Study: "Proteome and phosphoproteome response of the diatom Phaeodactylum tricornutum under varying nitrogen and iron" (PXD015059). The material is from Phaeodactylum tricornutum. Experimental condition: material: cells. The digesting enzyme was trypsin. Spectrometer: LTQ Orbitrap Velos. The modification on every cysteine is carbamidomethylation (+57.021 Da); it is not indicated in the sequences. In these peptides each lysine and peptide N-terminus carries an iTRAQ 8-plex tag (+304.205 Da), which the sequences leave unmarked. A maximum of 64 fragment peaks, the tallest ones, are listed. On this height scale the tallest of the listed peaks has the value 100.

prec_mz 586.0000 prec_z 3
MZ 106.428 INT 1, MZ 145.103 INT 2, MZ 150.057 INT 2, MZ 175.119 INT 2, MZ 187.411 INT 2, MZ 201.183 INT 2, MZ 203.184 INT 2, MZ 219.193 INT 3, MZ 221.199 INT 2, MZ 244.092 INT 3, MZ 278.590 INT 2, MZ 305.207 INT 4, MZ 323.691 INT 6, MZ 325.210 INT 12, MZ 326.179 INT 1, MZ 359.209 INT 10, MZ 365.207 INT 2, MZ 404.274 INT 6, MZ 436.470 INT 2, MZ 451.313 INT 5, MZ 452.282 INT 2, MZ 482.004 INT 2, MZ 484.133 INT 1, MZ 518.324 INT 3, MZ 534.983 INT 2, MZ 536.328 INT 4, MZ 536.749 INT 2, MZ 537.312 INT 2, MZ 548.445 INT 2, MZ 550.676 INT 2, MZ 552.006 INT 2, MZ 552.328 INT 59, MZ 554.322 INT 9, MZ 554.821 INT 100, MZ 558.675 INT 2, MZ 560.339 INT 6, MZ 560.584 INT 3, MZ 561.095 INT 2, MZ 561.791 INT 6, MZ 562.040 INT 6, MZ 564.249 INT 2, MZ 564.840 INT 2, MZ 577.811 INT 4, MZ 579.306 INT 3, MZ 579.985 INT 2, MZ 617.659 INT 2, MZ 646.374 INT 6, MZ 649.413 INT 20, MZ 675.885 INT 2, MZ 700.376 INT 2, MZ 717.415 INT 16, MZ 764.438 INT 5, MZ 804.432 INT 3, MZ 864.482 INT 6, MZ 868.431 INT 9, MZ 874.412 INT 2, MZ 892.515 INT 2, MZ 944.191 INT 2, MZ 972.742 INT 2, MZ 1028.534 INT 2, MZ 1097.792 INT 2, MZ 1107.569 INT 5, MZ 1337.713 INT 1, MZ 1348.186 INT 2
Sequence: VNQAFQDPTK
Certainty: 0.99
PTMs: only the fixed ones; Chemical formula: C64[13C]14H126N20[15N]2O23; Calculated mass: 1754.9777 Da; Intensity explained: 23%; Protein match: ArsA/GET3 Anion-transporting ATPase-like domain-containing protein (PTTT1_LOCUS19821, A0A8J9X475); Location: 164-173; Species: Phaeodactylum tricornutum; Stretches of unproven order: P8-T9
Fragment ions: 451.31: y1, 649.41: y3, 325.21: y3 2+, 764.44: y4, 404.27: b1, 518.32: b2, 646.37: b3, 717.42: b4, 864.48: b5, 1107.57: b7, 700.38: b4-NH3, 579.99: precursor-H2O 3+